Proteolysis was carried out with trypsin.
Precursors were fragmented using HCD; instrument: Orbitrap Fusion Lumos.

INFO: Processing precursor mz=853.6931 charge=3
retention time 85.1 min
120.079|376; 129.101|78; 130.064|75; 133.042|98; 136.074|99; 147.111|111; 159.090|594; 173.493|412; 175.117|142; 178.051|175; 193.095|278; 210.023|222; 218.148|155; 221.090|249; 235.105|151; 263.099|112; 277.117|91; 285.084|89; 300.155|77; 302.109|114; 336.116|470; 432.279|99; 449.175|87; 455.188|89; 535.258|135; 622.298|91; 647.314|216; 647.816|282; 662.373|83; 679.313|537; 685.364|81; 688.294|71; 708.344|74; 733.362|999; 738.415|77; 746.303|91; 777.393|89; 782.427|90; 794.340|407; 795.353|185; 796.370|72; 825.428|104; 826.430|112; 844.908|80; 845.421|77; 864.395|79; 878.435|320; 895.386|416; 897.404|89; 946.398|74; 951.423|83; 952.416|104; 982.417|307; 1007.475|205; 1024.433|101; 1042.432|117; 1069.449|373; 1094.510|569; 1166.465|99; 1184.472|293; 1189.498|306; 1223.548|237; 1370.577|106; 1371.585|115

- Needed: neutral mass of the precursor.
  Mass (neutral) 2558.057 Da, computed as (m/z − 1.00728) × 3.

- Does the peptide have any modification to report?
  Yes, the peptide carries carbamidomethylation on C11 and carbamidomethylation on C21.

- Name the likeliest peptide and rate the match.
    NGAGLHSASSC[+57.0215]FWDSSTDGSC[+57.0215]TVR | 0.99

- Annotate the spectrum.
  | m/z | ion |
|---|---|
| 159.090 | imm. W |
| 679.313 | y6+ |
| 895.386 | y8+ |
| 794.340 | y7+ |
| 120.079 | imm. F |
| 1069.449 | y10+ |
| 982.417 | y9+ |
| 1189.498 | b12+ |
| 1184.472 | y11+ |
| 175.117 | y1+ |
| 535.258 | y4+ |
| 1042.432 | b11+ |
| 1024.433 | b11-H2O+ |
| 1166.465 | y11-H2O+ |
| 133.042 | imm. C(cam) |
| 622.298 | y5+ |
| 449.175 | internal FWD |
| 864.395 | b10-H2O+ |
| 708.344 | b8+ |
| 688.294 | b13++ |

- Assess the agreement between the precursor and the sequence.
  m/z (calc) = 853.6923; error = +0.9 ppm.

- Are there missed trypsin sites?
  None.

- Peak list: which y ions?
  y1, y4, y5, y6, y7, y8, y9, y10 and y11.

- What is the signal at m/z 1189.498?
  m/z 1189.498 is assigned as b12+, that is, the first 12 residues (NGAGLHSASSCF), charge 1+.